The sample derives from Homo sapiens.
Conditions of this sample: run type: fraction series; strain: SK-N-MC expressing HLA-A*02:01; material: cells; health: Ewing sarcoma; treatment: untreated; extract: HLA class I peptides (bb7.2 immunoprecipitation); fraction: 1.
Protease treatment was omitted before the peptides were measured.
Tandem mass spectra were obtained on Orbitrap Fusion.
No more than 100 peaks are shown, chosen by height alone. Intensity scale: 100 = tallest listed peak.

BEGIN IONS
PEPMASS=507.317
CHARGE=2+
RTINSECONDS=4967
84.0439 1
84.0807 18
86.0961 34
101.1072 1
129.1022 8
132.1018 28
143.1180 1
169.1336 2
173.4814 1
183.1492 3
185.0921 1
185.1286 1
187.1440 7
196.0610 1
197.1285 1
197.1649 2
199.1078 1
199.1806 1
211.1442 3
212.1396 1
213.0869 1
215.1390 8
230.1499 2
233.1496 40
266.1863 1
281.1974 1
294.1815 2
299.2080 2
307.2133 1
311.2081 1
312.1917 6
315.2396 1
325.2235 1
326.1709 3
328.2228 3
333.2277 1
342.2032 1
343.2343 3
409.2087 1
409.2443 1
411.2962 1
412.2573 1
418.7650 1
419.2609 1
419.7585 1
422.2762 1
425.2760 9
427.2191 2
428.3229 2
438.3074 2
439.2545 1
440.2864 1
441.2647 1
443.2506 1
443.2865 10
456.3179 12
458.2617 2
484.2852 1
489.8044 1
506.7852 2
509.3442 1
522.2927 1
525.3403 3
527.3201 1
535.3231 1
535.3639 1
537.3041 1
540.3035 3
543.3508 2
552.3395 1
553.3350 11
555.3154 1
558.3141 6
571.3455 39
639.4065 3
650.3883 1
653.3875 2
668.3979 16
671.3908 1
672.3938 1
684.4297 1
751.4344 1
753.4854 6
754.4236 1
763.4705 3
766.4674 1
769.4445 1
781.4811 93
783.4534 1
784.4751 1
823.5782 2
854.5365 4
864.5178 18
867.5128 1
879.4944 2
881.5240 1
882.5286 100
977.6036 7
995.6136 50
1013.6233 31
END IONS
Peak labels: 132.10 [y1 +L]; 233.15 [y2 +T]; 443.29 [y4 +PL]; 558.31 [y5 +D]; 671.39 [y6 +L]; 784.48 [y7 +I]; 230.15 [b2 +KT]; 343.23 [b3 +I]; 456.32 [b4 +L]; 571.35 [b5 +D]; 668.40 [b6 +P]; 781.48 [b7 +L]; 882.53 [b8 +T]; 215.14 [y2-H2O]; 328.22 [y3-H2O]; 425.28 [y4-H2O]; 540.30 [y5-H2O]; 653.39 [y6-H2O]; 766.47 [y7-H2O]; 867.51 [y8-H2O]; 212.14 [b2-H2O]; 325.22 [b3-H2O]; 438.31 [b4-H2O]; 553.34 [b5-H2O]; 650.39 [b6-H2O]; 763.47 [b7-H2O]; 864.52 [b8-H2O]; 101.11 [a1]; 315.24 [a3]; 428.32 [a4]; 543.35 [a5]; 753.49 [a7]; 854.54 [a8]; 1013.62 [precursor]; 183.15 [int PL-CO]; 185.09 [int DP-CO]; 211.14 [int PL]; 213.09 [int DP]; 294.18 [int PLT-H2O]; 312.19 [int PLT]; 326.17 [int LDP]; 342.20 [int ILD]; 427.22 [int DPLT]; 439.25 [int ILDP]; 443.25 [int TILD]; 84.08 [imm K-NH3]; 86.10 [imm L/I]; 672.39 [y6 M+1]
Leading candidate: KTILDPLTL
Conf.: 99%
Modified residues: none | Calculated mass: 1012.6168 Da | Bond coverage: 7 of 8 | Organism: Homo sapiens | Observed mass: 1012.619 Da | Order taken from the database: K1-T2